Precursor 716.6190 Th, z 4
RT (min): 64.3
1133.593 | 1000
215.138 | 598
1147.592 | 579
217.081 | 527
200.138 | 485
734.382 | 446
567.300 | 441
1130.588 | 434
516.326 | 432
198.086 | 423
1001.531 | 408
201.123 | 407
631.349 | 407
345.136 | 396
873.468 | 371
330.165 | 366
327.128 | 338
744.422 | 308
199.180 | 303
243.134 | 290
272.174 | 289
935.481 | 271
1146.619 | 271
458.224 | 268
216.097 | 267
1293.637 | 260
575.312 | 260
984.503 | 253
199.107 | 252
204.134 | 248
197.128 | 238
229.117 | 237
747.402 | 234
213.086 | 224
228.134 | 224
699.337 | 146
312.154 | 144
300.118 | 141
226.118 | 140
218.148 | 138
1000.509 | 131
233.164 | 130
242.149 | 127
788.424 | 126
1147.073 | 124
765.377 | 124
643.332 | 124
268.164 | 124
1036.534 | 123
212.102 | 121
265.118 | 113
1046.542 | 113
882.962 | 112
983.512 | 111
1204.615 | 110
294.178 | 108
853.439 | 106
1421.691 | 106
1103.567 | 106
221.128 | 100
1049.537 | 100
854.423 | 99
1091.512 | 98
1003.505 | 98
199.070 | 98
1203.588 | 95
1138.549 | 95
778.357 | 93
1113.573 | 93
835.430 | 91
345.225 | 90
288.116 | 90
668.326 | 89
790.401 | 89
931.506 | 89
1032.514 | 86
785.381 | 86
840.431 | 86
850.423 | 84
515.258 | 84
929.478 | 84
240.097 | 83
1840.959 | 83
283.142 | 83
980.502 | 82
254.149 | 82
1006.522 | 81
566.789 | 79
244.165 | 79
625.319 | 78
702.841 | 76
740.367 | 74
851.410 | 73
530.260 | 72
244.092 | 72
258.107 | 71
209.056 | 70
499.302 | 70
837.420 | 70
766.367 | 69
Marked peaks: 516.326 y4, 631.349 y5, 744.422 y6, 873.468 y7, 1001.531 y8, 1130.588 y9, 1293.637 y10, 1421.691 y11, 1003.505 y16^2+, 1103.567 y18^2+, 1147.073 y19^2+, 1203.588 y20^2+, 840.431 y21^3+, 216.097 b2, 345.136 b3, 458.224 b4, 499.302 y4-17, 983.512 y8-18, 984.503 y8-17, 1113.573 y9-17, 702.841 y11-17^2+, 766.367 y12-18^2+, 1138.549 y19-17^2+, 198.086 b2-18, 327.128 b3-18, 288.116 int SEA, 312.154 int SEL-18, 330.165 int SEL
Potential peptides:
#1 [Carbamidomethyl]-ASELLSEANKLTQQYEQELDNVRK (70%)
Precursor neutral mass: 2862.447 Da

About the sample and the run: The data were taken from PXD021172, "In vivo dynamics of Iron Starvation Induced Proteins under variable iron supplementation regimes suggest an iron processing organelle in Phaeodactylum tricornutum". Sample source (organism): Phaeodactylum tricornutum. Recorded for this sample: material: cells. Proteolysis was carried out with trypsin. The mass spectrometer used for acquisition was Q Exactive Plus.